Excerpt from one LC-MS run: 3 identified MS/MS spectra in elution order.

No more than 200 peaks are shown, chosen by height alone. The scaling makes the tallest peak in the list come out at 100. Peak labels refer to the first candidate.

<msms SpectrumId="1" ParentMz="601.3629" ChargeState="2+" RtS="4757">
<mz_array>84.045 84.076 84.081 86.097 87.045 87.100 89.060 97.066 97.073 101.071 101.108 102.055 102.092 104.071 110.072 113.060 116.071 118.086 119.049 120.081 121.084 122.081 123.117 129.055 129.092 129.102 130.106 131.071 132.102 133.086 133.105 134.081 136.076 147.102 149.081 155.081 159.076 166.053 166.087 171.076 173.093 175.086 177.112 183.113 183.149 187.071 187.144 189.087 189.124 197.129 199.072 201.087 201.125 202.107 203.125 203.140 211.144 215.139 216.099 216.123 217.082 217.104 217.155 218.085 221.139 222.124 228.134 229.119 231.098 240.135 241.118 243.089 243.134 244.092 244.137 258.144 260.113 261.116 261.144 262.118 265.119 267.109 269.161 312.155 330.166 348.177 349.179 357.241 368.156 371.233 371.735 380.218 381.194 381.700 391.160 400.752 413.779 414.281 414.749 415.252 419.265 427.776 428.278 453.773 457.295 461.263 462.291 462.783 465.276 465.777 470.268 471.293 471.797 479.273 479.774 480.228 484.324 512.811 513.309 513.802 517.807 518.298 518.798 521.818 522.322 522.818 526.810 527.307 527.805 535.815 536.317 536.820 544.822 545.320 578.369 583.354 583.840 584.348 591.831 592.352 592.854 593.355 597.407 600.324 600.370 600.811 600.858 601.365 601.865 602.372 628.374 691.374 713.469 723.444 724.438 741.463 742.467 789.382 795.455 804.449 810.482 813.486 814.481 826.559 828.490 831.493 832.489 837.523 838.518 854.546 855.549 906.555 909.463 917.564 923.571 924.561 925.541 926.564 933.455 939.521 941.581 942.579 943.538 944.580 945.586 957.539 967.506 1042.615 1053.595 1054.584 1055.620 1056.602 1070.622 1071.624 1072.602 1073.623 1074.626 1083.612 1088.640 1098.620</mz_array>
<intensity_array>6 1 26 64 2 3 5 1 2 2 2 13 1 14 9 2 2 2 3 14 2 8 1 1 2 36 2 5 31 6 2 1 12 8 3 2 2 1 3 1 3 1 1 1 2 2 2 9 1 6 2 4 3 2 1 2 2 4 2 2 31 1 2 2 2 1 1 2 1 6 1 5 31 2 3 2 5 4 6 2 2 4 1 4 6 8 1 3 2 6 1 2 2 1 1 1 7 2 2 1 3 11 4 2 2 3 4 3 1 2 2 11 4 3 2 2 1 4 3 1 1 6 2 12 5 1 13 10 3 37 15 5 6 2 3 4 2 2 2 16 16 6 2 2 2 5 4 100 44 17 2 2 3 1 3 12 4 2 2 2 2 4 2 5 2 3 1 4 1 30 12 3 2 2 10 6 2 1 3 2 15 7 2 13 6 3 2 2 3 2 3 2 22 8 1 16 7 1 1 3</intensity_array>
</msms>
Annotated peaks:
p^2 601.37
imm L/I 86.10
p^2 isotope 601.87
b9^2 535.82
y2-H2O 243.13
y1 132.10
int(SE) 217.08
b7 854.55
imm K-NH3 84.08
b9 1070.62
p^2 2nd isotope 602.37
y9 1073.62
p-NH3^2 592.85
p-H2O^2 592.35
b9^2 isotope 536.32
b8 941.58
b9-H2O^2 526.81
imm E 102.06
y8 944.58
b6 741.46
b7 isotope 855.55
b7^2 427.78
b8^2 471.29
b9-H2O^2 isotope 527.31
b8-H2O 923.57
int(SE-CO) 189.09
y3 348.18
b9 isotope 1071.62
y9 isotope 1074.63
b8 isotope 942.58
b2-H2O 240.14
b8-NH3 924.56
b3 371.23
p-NH3^2 isotope 593.36
y2 261.14
y3-H2O 330.17
y8 isotope 945.59
imm E-H2O 84.05
int(TI-H2O) 197.13
b9^2 2nd isotope 536.82
b7-NH3 837.52
b8^2 isotope 471.80
b8-H2O^2 462.29
int(TI) 215.14
y7-H2O 813.49
b7^2 isotope 428.28
b6 isotope 742.47
y7 831.49
a6 713.47
imm L/I isotope 87.10
y9-H2O 1055.62
b8-NH3^2 462.78
b9-NH3 1053.60
int(LS) 201.13
b6-NH3 724.44
y4 461.26
b7-NH3^2 419.27
b9-H2O^2 2nd isotope 527.81
y2-H2O isotope 244.14
int(SE-H2O) 199.07
a1 101.11
y9-NH3 1056.60
b2 258.14
int(SE) isotope 218.09
b5 628.37
int(TI-CO) 187.14
y1 isotope 133.11
b2-NH3 241.12
y8-H2O 926.56
int(LS-H2O) 183.11
y7 isotope 832.49
y3 isotope 349.18
int(IRTI) 484.32
Best match: KEIRTILSEL
Probability correct: 99%
Other contenders: -

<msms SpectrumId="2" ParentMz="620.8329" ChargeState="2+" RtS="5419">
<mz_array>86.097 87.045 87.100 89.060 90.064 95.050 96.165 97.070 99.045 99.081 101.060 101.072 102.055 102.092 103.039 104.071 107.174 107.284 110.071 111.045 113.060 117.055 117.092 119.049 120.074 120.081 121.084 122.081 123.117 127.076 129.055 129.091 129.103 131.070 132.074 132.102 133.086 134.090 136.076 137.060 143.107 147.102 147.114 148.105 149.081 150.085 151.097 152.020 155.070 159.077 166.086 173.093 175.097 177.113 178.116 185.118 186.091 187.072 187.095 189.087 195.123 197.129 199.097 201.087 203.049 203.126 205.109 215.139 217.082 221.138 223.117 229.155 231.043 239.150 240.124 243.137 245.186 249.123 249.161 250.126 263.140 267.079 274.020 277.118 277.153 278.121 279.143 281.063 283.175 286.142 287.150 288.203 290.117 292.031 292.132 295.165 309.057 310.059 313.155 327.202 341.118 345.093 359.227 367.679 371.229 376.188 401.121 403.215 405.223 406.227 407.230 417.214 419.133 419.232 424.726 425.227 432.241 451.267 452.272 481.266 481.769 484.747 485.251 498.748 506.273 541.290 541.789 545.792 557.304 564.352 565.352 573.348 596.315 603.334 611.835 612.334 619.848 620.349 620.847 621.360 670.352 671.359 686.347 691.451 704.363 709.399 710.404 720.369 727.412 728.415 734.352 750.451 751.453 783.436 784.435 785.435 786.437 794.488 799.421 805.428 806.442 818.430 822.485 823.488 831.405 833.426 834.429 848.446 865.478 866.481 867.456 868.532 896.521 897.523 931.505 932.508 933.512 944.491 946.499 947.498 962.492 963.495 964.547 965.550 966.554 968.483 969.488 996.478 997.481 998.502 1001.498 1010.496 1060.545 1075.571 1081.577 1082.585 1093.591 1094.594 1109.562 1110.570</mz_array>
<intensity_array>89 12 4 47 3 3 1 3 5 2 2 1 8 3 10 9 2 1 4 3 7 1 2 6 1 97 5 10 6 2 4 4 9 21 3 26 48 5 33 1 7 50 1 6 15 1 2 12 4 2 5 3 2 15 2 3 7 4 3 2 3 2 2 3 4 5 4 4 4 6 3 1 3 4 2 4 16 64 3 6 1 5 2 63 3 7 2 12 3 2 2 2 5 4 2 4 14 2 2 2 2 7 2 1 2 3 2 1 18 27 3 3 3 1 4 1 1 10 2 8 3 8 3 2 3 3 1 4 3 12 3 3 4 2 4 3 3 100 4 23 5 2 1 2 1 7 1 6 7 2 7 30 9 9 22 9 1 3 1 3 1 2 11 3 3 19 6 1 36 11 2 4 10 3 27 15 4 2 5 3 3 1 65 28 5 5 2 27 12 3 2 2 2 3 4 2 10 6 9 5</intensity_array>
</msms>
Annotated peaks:
imm F 120.08
imm L/I 86.10
y8 964.55
a2 249.12
b2 277.12
y7 865.48
imm Y 136.08
y6 750.45
y8 isotope 965.55
b8 996.48
y1 132.10
y2 245.19
b8 isotope 997.48
y7 isotope 866.48
y9 1093.59
b9 1109.56
y6 isotope 751.45
imm E 102.06
b6 734.35
b2 isotope 278.12
y9 isotope 1094.59
a2 isotope 250.13
b9 isotope 1110.57
a8 968.48
imm F isotope 121.08
y8 2nd isotope 966.55
imm L/I isotope 87.10
y7-NH3^2 424.73
y9-H2O 1075.57
int(YL) 277.15
int(YL-CO) 249.16
b3 376.19
b7^2 417.21
int(SRVY) 506.27
b8^2 498.75
a8 isotope 969.49
y7-NH3 848.45
b6^2 367.68
y7-NH3^2 isotope 425.23
int(VY) 263.14
Best match: FEVDSRVYLL
Probability correct: 99%
Other contenders: -

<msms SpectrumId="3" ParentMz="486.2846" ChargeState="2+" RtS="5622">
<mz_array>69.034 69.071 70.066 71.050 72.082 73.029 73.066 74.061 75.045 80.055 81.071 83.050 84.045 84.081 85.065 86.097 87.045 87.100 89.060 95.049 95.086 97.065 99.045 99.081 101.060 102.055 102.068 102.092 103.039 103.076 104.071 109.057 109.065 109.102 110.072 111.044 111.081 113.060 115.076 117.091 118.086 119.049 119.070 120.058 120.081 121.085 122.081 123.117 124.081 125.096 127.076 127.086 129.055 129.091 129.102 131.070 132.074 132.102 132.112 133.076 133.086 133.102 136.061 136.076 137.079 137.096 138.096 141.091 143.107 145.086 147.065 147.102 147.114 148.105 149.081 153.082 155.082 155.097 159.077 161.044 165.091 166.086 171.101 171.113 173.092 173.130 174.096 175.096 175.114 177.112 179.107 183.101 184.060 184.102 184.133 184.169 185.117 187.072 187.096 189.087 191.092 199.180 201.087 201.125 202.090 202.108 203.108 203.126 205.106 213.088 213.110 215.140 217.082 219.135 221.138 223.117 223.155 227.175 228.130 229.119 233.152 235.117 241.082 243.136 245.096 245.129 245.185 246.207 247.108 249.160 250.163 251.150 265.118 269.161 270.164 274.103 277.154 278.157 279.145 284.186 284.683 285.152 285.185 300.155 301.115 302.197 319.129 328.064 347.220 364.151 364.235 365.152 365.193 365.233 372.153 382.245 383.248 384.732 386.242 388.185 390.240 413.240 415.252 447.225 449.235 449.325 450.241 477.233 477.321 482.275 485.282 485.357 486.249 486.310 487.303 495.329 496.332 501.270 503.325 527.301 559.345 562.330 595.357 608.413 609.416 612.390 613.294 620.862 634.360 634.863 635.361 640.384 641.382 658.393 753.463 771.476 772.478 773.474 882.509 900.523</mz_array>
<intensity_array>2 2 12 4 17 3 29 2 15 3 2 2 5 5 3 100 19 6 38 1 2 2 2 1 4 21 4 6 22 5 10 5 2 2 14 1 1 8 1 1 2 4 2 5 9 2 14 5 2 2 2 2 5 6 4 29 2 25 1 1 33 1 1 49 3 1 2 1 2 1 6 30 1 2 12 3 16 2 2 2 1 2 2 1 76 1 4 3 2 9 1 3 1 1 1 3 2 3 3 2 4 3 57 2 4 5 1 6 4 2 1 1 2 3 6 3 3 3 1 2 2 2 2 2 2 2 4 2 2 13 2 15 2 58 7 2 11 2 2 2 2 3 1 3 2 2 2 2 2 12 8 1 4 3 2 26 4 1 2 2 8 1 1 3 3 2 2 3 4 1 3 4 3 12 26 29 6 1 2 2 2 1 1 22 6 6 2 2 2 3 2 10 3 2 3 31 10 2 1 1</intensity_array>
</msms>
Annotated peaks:
imm L/I 86.10
a2 173.09
y2 269.16
b2 201.09
imm Y 136.08
y6 771.48
y4 495.33
y3 382.25
y1 132.10
y5 608.41
imm E 102.06
y2-H2O 251.15
imm H 110.07
int(YL-CO) 249.16
b3 364.15
int(YL) 277.15
y6 isotope 772.48
y3-H2O 364.24
int(YLI) 390.24
y2 isotope 270.16
y4 isotope 496.33
y5 isotope 609.42
imm L/I isotope 87.10
imm E-H2O 84.05
a2 isotope 174.10
y4-H2O 477.32
y3 isotope 383.25
b2 isotope 202.09
imm Y isotope 137.08
int(LI) 227.18
b4 477.23
int(LI-CO) 199.18
y6^2 386.24
int(YLIL) 503.33
y6 2nd isotope 773.47
int(YL-CO) isotope 250.16
int(YL) isotope 278.16
b3 isotope 365.15
y7 900.52
y7-H2O 882.51
Best match: AEYLILHL
Probability correct: 90%
Other contenders: -

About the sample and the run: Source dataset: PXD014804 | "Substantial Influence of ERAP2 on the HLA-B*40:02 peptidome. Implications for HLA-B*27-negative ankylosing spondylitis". Source species: Homo sapiens. Experimental condition: strain: HMy2.C1R transfected with HLA-B*40:02; material: B lymphoblastoid cells; extract: HLA class I-bound peptides (W6/32 immunoaffinity, acid elution). Was there a digestion step? No, the peptides were measured without protease treatment. Note that the data were acquired on Q Exactive with HCD fragmentation.